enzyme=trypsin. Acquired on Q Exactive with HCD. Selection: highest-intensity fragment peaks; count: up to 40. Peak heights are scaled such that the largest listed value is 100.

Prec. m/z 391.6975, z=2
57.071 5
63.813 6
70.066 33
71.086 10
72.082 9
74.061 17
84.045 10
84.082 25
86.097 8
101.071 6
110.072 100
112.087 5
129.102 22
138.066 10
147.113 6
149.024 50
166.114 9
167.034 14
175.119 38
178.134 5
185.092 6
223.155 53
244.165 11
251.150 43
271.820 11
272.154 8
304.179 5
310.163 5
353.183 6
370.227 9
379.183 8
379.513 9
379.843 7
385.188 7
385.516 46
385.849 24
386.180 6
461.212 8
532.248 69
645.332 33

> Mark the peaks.
y1: 175.119
y4: 461.212
y5: 532.248
y6: 645.332
b2: 251.150
y3-H2O: 386.180
b3-H2O: 304.179
a2: 223.155
L/I immonium: 86.097
H immonium: 110.072
R-NH3 immonium: 112.087

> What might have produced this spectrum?
HLAGNDR (confidence 90%)

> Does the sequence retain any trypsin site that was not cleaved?
No.

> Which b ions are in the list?
b2.

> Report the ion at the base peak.
The annotation at m/z 110.072 is H immonium, which stands for the immonium ion of histidine.

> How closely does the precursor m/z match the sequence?
Taking 391.6988 as the calculated m/z, the error equals -3.4 ppm.